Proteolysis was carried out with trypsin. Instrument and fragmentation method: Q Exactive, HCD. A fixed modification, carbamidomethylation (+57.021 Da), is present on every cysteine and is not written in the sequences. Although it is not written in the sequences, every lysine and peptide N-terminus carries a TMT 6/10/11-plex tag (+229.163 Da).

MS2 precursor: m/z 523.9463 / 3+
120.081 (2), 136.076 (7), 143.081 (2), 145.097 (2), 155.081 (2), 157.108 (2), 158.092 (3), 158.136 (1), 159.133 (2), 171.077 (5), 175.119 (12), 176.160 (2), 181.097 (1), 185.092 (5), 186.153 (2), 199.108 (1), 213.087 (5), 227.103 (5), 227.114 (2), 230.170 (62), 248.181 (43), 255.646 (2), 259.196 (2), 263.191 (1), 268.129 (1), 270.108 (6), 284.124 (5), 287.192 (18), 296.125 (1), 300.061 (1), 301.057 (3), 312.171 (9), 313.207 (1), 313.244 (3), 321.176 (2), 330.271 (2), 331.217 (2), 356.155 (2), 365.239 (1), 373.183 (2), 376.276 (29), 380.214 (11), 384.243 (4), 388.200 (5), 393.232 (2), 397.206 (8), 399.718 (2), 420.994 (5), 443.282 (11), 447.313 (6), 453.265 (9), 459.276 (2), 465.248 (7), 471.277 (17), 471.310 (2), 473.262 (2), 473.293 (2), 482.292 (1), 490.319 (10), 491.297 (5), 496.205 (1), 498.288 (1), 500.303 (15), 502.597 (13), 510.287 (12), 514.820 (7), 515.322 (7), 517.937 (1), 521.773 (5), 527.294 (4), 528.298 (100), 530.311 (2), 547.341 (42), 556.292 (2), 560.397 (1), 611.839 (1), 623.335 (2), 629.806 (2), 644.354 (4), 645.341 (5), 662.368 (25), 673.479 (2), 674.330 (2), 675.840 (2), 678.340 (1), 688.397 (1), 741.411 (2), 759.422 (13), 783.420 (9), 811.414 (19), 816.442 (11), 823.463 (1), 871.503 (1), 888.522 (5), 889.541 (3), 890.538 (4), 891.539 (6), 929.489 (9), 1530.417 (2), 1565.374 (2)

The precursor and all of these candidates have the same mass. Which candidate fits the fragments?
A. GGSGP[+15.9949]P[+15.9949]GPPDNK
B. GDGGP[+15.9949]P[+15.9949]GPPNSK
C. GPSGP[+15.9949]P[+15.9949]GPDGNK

C, namely GPSGP[+15.9949]P[+15.9949]GPDGNK. For the b and y ions, the match counts are 3 for A, 3 for B and 15 for C.

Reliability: 0.90
Labelled peaks: 143.08 GP[+15.9949]-CO internal, 155.08 GP internal, 171.08 GP[+15.9949] internal, 185.09 PS internal, 199.11 P[+15.9949]P[+15.9949]-CO internal, 213.09 PD internal, 227.10 P[+15.9949]P[+15.9949] internal, 230.17 whole tag, 259.20 a1, 268.13 P[+15.9949]GP internal, 270.11 GPD internal, 284.12 GP[+15.9949]P[+15.9949] internal, 287.19 b1, 376.28 y1, 380.21 y5(2+), 384.24 b2, 399.72 y6-H2O(2+), 443.28 a3, 453.27 b3-H2O, 465.25 y7(2+), 471.28 b3, 473.29 y2-NH3, 490.32 y2, 496.21 P[+15.9949]P[+15.9949]GPD internal, 500.30 a4, 510.29 b4-H2O, 521.77 y8(2+), 528.30 b4, 530.31 y3-NH3, 547.34 y3, 623.34 b5-H2O, 644.35 y4-H2O, 645.34 y4-NH3, 662.37 y4, 741.41 y5-H2O, 759.42 y5, 783.42 a7, 811.41 b7, 816.44 y6, 929.49 y7